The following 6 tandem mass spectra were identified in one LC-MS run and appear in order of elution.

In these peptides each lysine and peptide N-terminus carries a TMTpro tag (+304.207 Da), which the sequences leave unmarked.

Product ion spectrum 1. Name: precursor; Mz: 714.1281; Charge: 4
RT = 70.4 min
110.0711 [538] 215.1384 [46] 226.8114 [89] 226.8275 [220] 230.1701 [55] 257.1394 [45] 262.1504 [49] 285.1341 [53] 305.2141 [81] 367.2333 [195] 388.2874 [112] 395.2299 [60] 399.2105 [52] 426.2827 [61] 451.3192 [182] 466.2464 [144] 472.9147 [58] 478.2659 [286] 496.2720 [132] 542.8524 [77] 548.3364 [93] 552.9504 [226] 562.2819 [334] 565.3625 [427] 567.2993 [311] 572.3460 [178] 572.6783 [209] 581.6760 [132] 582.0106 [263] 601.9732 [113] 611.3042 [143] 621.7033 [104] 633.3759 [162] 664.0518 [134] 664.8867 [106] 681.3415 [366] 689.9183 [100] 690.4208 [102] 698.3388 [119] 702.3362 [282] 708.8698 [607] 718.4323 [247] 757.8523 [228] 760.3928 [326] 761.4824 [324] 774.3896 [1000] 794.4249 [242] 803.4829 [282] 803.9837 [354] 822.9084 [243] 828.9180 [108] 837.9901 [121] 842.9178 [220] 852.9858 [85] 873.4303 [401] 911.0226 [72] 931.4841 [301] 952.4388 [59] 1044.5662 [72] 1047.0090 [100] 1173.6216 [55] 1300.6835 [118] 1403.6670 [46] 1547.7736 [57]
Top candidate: GHPRPEYFAGMHFFNPVNK
Certainty: 90%
Alternatives: none
Peak identities:
110.0711 [538] [imm(H)] 215.1384 [46] [n/a] 226.8114 [89] [n/a] 226.8275 [220] [n/a] 230.1701 [55] [n/a] 257.1394 [45] [n/a] 262.1504 [49] [n/a] 285.1341 [53] [n/a] 305.2141 [81] [whole tag] 367.2333 [195] [n/a] 388.2874 [112] [n/a] 395.2299 [60] [n/a] 399.2105 [52] [n/a] 426.2827 [61] [n/a] 451.3192 [182] [y1] 466.2464 [144] [n/a] 472.9147 [58] [b10³⁺] 478.2659 [286] [n/a] 496.2720 [132] [n/a] 542.8524 [77] [n/a] 548.3364 [93] [y2-NH3] 552.9504 [226] [n/a] 562.2819 [334] [b12³⁺] 565.3625 [427] [y2] 567.2993 [311] [n/a] 572.3460 [178] [n/a] 572.6783 [209] [n/a] 581.6760 [132] [n/a] 582.0106 [263] [n/a] 601.9732 [113] [n/a] 611.3042 [143] [b13³⁺] 621.7033 [104] [n/a] 633.3759 [162] [n/a] 664.0518 [134] [n/a] 664.8867 [106] [n/a] 681.3415 [366] [n/a] 689.9183 [100] [n/a] 690.4208 [102] [n/a] 698.3388 [119] [b15³⁺] 702.3362 [282] [n/a] 708.8698 [607] [b10²⁺] 718.4323 [247] [n/a] 757.8523 [228] [n/a] 760.3928 [326] [n/a] 761.4824 [324] [y4] 774.3896 [1000] [b11²⁺] 794.4249 [242] [n/a] 803.4829 [282] [n/a] 803.9837 [354] [n/a] 822.9084 [243] [n/a] 828.9180 [108] [n/a] 837.9901 [121] [n/a] 842.9178 [220] [b12²⁺] 852.9858 [85] [n/a] 873.4303 [401] [n/a] 911.0226 [72] [n/a] 931.4841 [301] [n/a] 952.4388 [59] [n/a] 1044.5662 [72] [n/a] 1047.0090 [100] [b15²⁺] 1173.6216 [55] [n/a] 1300.6835 [118] [n/a] 1403.6670 [46] [n/a] 1547.7736 [57] [b11]

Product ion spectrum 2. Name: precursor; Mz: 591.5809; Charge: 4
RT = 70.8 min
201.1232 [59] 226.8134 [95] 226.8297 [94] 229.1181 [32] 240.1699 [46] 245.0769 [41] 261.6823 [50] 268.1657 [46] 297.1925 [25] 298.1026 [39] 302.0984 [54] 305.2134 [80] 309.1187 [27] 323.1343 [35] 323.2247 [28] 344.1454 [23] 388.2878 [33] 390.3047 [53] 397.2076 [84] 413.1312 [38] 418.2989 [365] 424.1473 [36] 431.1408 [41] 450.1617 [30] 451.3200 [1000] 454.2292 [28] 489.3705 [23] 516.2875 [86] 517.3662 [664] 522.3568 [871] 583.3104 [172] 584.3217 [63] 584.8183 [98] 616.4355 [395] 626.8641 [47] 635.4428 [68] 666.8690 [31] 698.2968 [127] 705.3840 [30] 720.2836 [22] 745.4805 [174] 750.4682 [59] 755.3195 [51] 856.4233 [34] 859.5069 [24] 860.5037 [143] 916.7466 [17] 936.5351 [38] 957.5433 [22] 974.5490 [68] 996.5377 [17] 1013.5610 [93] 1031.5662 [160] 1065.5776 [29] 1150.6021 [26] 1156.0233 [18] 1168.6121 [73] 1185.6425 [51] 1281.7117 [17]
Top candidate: IVVEDNGPGIEGEDLAK
Certainty: 99%
Alternatives: none
Peak identities:
201.1232 [59] [internal VE-CO] 226.8134 [95] [n/a] 226.8297 [94] [n/a] 229.1181 [32] [internal VE] 240.1699 [46] [n/a] 245.0769 [41] [internal ED] 261.6823 [50] [y2²⁺] 268.1657 [46] [internal PGI] 297.1925 [25] [n/a] 298.1026 [39] [n/a] 302.0984 [54] [internal GED] 305.2134 [80] [whole tag] 309.1187 [27] [n/a] 323.1343 [35] [n/a] 323.2247 [28] [n/a] 344.1454 [23] [internal VED] 388.2878 [33] [n/a] 390.3047 [53] [a1] 397.2076 [84] [internal PGIE] 413.1312 [38] [n/a] 418.2989 [365] [b1] 424.1473 [36] [n/a] 431.1408 [41] [internal EGED] 450.1617 [30] [n/a] 451.3200 [1000] [y1] 454.2292 [28] [internal PGIEG] 489.3705 [23] [a2] 516.2875 [86] [n/a] 517.3662 [664] [b2] 522.3568 [871] [y2] 583.3104 [172] [n/a] 584.3217 [63] [n/a] 584.8183 [98] [n/a] 616.4355 [395] [b3] 626.8641 [47] [n/a] 635.4428 [68] [y3] 666.8690 [31] [y10²⁺] 698.2968 [127] [n/a] 705.3840 [30] [n/a] 720.2836 [22] [n/a] 745.4805 [174] [b4] 750.4682 [59] [y4] 755.3195 [51] [n/a] 856.4233 [34] [n/a] 859.5069 [24] [n/a] 860.5037 [143] [b5] 916.7466 [17] [n/a] 936.5351 [38] [y6] 957.5433 [22] [n/a] 974.5490 [68] [b6] 996.5377 [17] [n/a] 1013.5610 [93] [b7-H2O] 1031.5662 [160] [b7] 1065.5776 [29] [y7] 1150.6021 [26] [n/a] 1156.0233 [18] [n/a] 1168.6121 [73] [b9-NH3] 1185.6425 [51] [b9] 1281.7117 [17] [b10-NH3]

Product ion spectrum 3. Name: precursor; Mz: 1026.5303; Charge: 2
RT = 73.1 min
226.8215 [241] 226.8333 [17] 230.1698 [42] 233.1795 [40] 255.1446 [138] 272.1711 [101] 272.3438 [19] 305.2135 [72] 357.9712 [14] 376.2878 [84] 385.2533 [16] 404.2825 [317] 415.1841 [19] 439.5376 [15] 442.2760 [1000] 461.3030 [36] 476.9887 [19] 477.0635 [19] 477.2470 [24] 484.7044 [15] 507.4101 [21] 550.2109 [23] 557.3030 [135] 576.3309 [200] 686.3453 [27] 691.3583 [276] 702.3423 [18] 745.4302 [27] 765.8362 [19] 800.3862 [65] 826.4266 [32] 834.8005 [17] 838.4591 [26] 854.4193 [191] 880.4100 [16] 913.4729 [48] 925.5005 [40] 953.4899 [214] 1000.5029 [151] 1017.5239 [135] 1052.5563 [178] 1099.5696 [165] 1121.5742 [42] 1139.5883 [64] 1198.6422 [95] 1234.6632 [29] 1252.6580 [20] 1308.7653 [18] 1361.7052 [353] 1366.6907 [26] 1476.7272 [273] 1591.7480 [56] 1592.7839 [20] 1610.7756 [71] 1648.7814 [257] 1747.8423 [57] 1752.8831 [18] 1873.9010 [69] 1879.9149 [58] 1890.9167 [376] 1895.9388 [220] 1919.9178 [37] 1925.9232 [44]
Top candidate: VGDDYVVSLNEDGLPR
Certainty: 99%
Alternatives: none
Peak identities:
226.8215 [241] [n/a] 226.8333 [17] [n/a] 230.1698 [42] [n/a] 233.1795 [40] [n/a] 255.1446 [138] [y2-NH3] 272.1711 [101] [y2] 272.3438 [19] [n/a] 305.2135 [72] [whole tag] 357.9712 [14] [n/a] 376.2878 [84] [a1] 385.2533 [16] [y3] 404.2825 [317] [b1] 415.1841 [19] [internal EDGL] 439.5376 [15] [n/a] 442.2760 [1000] [y4] 461.3030 [36] [b2] 476.9887 [19] [n/a] 477.0635 [19] [n/a] 477.2470 [24] [n/a] 484.7044 [15] [n/a] 507.4101 [21] [n/a] 550.2109 [23] [n/a] 557.3030 [135] [y5] 576.3309 [200] [b3] 686.3453 [27] [y6] 691.3583 [276] [b4] 702.3423 [18] [n/a] 745.4302 [27] [n/a] 765.8362 [19] [n/a] 800.3862 [65] [y7] 826.4266 [32] [a5] 834.8005 [17] [n/a] 838.4591 [26] [n/a] 854.4193 [191] [b5] 880.4100 [16] [n/a] 913.4729 [48] [y8] 925.5005 [40] [n/a] 953.4899 [214] [b6] 1000.5029 [151] [y9] 1017.5239 [135] [precursor-H2O²⁺] 1052.5563 [178] [b7] 1099.5696 [165] [y10] 1121.5742 [42] [b8-H2O] 1139.5883 [64] [b8] 1198.6422 [95] [y11] 1234.6632 [29] [b9-H2O] 1252.6580 [20] [b9] 1308.7653 [18] [n/a] 1361.7052 [353] [y12] 1366.6907 [26] [n/a] 1476.7272 [273] [y13] 1591.7480 [56] [y14] 1592.7839 [20] [b12-H2O] 1610.7756 [71] [b12] 1648.7814 [257] [y15] 1747.8423 [57] [n/a] 1752.8831 [18] [n/a] 1873.9010 [69] [n/a] 1879.9149 [58] [n/a] 1890.9167 [376] [n/a] 1895.9388 [220] [n/a] 1919.9178 [37] [n/a] 1925.9232 [44] [n/a]

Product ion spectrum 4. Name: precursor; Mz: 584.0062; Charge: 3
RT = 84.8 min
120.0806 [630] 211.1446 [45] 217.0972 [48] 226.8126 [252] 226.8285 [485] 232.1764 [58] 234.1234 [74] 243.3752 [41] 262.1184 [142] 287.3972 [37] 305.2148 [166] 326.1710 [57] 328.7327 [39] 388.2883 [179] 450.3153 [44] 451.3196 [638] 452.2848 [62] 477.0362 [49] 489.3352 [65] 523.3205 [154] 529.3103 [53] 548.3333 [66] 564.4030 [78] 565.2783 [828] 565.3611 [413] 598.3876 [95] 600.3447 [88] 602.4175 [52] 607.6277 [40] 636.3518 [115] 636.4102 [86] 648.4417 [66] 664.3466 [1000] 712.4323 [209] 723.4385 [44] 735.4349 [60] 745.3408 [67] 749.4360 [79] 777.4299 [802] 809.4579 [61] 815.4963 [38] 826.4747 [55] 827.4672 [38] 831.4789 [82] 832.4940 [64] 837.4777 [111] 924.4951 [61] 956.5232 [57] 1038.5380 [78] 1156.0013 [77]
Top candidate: FALSNLSDFK
Certainty: 99%
Alternatives: none
Peak identities:
120.0806 [630] [imm(F)] 211.1446 [45] [n/a] 217.0972 [48] [n/a] 226.8126 [252] [n/a] 226.8285 [485] [n/a] 232.1764 [58] [n/a] 234.1234 [74] [n/a] 243.3752 [41] [n/a] 262.1184 [142] [n/a] 287.3972 [37] [n/a] 305.2148 [166] [whole tag] 326.1710 [57] [n/a] 328.7327 [39] [n/a] 388.2883 [179] [n/a] 450.3153 [44] [n/a] 451.3196 [638] [y1] 452.2848 [62] [b1] 477.0362 [49] [n/a] 489.3352 [65] [n/a] 523.3205 [154] [b2] 529.3103 [53] [n/a] 548.3333 [66] [n/a] 564.4030 [78] [n/a] 565.2783 [828] [n/a] 565.3611 [413] [n/a] 598.3876 [95] [y2] 600.3447 [88] [n/a] 602.4175 [52] [n/a] 607.6277 [40] [n/a] 636.3518 [115] [n/a] 636.4102 [86] [b3] 648.4417 [66] [n/a] 664.3466 [1000] [n/a] 712.4323 [209] [n/a] 723.4385 [44] [b4] 735.4349 [60] [n/a] 745.3408 [67] [n/a] 749.4360 [79] [n/a] 777.4299 [802] [n/a] 809.4579 [61] [n/a] 815.4963 [38] [n/a] 826.4747 [55] [n/a] 827.4672 [38] [n/a] 831.4789 [82] [n/a] 832.4940 [64] [n/a] 837.4777 [111] [b5] 924.4951 [61] [n/a] 956.5232 [57] [n/a] 1038.5380 [78] [n/a] 1156.0013 [77] [n/a]

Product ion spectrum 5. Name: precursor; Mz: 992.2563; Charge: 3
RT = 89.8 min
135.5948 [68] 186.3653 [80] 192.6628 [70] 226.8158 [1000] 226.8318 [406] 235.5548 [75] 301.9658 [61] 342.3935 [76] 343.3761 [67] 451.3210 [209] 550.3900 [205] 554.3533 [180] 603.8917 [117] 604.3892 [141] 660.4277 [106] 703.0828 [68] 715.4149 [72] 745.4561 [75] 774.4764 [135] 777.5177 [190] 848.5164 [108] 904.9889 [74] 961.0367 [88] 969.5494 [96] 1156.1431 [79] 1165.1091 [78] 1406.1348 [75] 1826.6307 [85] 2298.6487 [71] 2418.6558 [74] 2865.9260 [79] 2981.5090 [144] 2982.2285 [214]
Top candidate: KQEIVLNNFGADFLNIVK
Certainty: 90%
Alternatives: none
Peak identities:
135.5948 [68] [n/a] 186.3653 [80] [n/a] 192.6628 [70] [n/a] 226.8158 [1000] [n/a] 226.8318 [406] [n/a] 235.5548 [75] [n/a] 301.9658 [61] [n/a] 342.3935 [76] [n/a] 343.3761 [67] [n/a] 451.3210 [209] [y1] 550.3900 [205] [y2] 554.3533 [180] [b4²⁺] 603.8917 [117] [b5²⁺] 604.3892 [141] [b5²⁺ M+1] 660.4277 [106] [b6²⁺] 703.0828 [68] [n/a] 715.4149 [72] [n/a] 745.4561 [75] [n/a] 774.4764 [135] [b8²⁺] 777.5177 [190] [y4] 848.5164 [108] [n/a] 904.9889 [74] [n/a] 961.0367 [88] [b12-NH3²⁺] 969.5494 [96] [b12²⁺] 1156.1431 [79] [n/a] 1165.1091 [78] [n/a] 1406.1348 [75] [n/a] 1826.6307 [85] [n/a] 2298.6487 [71] [n/a] 2418.6558 [74] [n/a] 2865.9260 [79] [n/a] 2981.5090 [144] [n/a] 2982.2285 [214] [n/a]

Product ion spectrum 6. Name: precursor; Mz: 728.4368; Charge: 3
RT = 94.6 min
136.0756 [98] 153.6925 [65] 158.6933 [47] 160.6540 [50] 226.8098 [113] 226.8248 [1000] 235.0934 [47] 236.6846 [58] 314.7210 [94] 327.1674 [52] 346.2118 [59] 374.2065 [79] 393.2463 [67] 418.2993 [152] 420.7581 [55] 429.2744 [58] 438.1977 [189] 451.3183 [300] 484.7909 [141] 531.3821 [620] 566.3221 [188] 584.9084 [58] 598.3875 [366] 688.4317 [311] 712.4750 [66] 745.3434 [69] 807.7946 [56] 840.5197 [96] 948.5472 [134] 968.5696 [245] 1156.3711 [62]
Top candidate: ILPPDQYVELLFK
Certainty: 99%
Alternatives: none
Peak identities:
136.0756 [98] [imm(Y)] 153.6925 [65] [n/a] 158.6933 [47] [n/a] 160.6540 [50] [n/a] 226.8098 [113] [n/a] 226.8248 [1000] [n/a] 235.0934 [47] [n/a] 236.6846 [58] [n/a] 314.7210 [94] [n/a] 327.1674 [52] [n/a] 346.2118 [59] [n/a] 374.2065 [79] [n/a] 393.2463 [67] [n/a] 418.2993 [152] [b1] 420.7581 [55] [n/a] 429.2744 [58] [n/a] 438.1977 [189] [internal PPDQ] 451.3183 [300] [y1] 484.7909 [141] [n/a] 531.3821 [620] [b2] 566.3221 [188] [n/a] 584.9084 [58] [n/a] 598.3875 [366] [y2] 688.4317 [311] [n/a] 712.4750 [66] [n/a] 745.3434 [69] [n/a] 807.7946 [56] [n/a] 840.5197 [96] [b5] 948.5472 [134] [n/a] 968.5696 [245] [b6] 1156.3711 [62] [n/a]

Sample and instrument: The sample was obtained from Bdellovibrio bacteriovorus HD100. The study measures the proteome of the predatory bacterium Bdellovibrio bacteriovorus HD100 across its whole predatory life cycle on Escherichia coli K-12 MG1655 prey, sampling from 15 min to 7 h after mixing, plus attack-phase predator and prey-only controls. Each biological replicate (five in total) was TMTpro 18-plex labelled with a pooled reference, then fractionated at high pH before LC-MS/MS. The proteins were cleaved with trypsin. The instrument in this experiment was Orbitrap Fusion Lumos.